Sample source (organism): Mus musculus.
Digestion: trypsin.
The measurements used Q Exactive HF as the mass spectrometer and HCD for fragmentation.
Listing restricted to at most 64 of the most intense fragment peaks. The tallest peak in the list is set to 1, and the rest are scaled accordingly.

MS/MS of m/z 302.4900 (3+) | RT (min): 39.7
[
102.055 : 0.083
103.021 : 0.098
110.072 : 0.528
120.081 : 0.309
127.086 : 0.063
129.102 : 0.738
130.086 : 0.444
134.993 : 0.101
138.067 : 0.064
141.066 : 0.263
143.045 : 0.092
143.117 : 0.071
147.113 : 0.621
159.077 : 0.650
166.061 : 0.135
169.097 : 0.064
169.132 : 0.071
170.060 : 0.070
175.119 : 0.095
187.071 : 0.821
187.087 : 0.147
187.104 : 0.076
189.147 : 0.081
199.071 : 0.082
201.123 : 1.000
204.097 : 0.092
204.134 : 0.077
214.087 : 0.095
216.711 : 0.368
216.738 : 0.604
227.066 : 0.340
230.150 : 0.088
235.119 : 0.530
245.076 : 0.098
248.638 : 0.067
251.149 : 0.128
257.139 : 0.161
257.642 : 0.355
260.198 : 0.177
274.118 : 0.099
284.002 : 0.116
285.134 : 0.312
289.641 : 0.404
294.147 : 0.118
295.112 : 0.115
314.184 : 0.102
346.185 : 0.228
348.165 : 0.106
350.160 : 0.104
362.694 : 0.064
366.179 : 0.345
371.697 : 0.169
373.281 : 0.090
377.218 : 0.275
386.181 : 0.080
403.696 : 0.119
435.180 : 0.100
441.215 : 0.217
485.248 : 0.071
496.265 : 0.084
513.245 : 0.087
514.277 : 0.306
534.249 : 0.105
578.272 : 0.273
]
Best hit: VDLHFM[Oxidation]K, probability 0.99
PTMs: oxidation on M6; Monoisotopic mass: 904.4477 Da; Precursor error: +0.5 ppm; Share of listed intensity explained: 41%; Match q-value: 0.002; Measured neutral mass: 904.448 Da
Peak annotations:
[
102.055 : 0.083 (?)
103.021 : 0.098 (?)
110.072 : 0.528 (H immonium)
120.081 : 0.309 (F immonium)
127.086 : 0.063 (?)
129.102 : 0.738 (y1-H2O)
130.086 : 0.444 (y1-NH3)
134.993 : 0.101 (?)
138.067 : 0.064 (?)
141.066 : 0.263 (?)
143.045 : 0.092 (?)
143.117 : 0.071 (?)
147.113 : 0.621 (y1)
159.077 : 0.650 (?)
166.061 : 0.135 (?)
169.097 : 0.064 (?)
169.132 : 0.071 (?)
170.060 : 0.070 (?)
175.119 : 0.095 (?)
187.071 : 0.821 (?)
187.087 : 0.147 (?)
187.104 : 0.076 (a2)
189.147 : 0.081 (?)
199.071 : 0.082 (?)
201.123 : 1.000 (?)
204.097 : 0.092 (?)
204.134 : 0.077 (?)
214.087 : 0.095 (?)
216.711 : 0.368 (?)
216.738 : 0.604 (?)
227.066 : 0.340 (?)
230.150 : 0.088 (y2-CH4SO)
235.119 : 0.530 (?)
245.076 : 0.098 (?)
248.638 : 0.067 (?)
251.149 : 0.128 (?)
257.139 : 0.161 (?)
257.642 : 0.355 (y4-CH4SO++)
260.198 : 0.177 (?)
274.118 : 0.099 (?)
284.002 : 0.116 (?)
285.134 : 0.312 (?)
289.641 : 0.404 (y4++)
294.147 : 0.118 (y2)
295.112 : 0.115 (?)
314.184 : 0.102 (y5-CH4SO++)
346.185 : 0.228 (y5++)
348.165 : 0.106 (?)
350.160 : 0.104 (?)
362.694 : 0.064 (?)
366.179 : 0.345 (int(DLH))
371.697 : 0.169 (y6-CH4SO++)
373.281 : 0.090 (?)
377.218 : 0.275 (y3-CH4SO)
386.181 : 0.080 (?)
403.696 : 0.119 (y6++)
435.180 : 0.100 (?)
441.215 : 0.217 (y3)
485.248 : 0.071 (?)
496.265 : 0.084 (?)
513.245 : 0.087 (int(DLHF))
514.277 : 0.306 (y4-CH4SO)
534.249 : 0.105 (?)
578.272 : 0.273 (y4)
]